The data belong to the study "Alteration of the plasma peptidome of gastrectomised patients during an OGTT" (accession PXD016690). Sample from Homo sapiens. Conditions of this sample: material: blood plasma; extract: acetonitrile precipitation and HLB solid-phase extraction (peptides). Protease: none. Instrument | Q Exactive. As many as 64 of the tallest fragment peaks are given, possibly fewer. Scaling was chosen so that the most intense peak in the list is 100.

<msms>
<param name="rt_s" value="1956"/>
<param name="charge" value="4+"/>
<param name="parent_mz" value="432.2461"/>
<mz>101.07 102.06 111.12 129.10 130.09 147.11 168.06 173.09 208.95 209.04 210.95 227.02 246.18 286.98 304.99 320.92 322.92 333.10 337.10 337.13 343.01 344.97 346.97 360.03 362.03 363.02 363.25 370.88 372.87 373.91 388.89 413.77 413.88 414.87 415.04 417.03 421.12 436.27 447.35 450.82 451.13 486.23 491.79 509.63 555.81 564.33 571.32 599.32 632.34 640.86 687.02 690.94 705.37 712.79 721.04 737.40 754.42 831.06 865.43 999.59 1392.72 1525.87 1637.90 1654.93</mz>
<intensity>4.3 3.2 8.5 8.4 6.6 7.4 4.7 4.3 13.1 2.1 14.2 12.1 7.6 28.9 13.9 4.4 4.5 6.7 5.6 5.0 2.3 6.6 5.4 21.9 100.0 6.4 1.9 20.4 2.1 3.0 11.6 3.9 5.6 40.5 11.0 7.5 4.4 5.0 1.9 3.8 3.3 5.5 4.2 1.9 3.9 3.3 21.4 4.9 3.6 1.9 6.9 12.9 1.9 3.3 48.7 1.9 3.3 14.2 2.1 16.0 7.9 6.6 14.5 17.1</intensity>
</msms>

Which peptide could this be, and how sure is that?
{"AERELQQIRINEVK": "99%"}

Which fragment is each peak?
101.07 imm(Q), 102.06 imm(E), 129.10 y(1)-18, 130.09 y(1)-17, 147.11 y(1), 173.09 a(2), 246.18 y(2), 436.27 y(7)^2, 486.23 b(4), 491.79 y(8)-17^2, 555.81 y(9)-17^2, 564.33 y(9)^2, 571.32 a(5), 599.32 b(5), 999.59 y(8), 1525.87 y(12), 1637.90 y(13)-17, 1654.93 y(13)

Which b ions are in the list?
b4 and b5.